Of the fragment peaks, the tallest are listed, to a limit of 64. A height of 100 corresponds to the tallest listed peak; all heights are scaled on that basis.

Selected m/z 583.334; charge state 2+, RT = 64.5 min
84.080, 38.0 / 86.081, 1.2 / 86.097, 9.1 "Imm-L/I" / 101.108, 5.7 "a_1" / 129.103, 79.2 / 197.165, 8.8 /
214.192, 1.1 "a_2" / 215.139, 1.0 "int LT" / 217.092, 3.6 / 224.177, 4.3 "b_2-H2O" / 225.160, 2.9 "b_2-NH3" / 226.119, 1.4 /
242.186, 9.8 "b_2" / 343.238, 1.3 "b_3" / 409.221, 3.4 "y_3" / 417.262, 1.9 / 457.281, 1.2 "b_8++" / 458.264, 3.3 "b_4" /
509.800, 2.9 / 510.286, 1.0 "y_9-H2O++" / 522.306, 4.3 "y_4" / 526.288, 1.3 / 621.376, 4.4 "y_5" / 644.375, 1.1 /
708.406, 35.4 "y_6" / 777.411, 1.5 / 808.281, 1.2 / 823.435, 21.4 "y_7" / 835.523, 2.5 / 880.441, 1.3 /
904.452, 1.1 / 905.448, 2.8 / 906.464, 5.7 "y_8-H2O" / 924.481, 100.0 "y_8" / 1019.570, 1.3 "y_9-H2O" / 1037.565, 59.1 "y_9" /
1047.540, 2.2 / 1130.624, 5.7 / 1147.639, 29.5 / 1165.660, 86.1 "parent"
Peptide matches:
1) KLTDSVLRSF - secure
Mods: none
Chemical formula: C52H88N14O16
Calculated monoisotopic mass: 1164.6503 Da
Share of listed intensity explained: 66%
Backbone bonds with an ion: 8 of 9
From protein: WD repeat-containing protein 82 (WDR82, Q6UXN9)
Taxon: Homo sapiens
Measured neutral mass: 1164.653 Da

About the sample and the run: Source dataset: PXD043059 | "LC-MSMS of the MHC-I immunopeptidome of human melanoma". The material is from Homo sapiens. Note that the peptides were measured with no protease digestion. Instrument = orbitrap.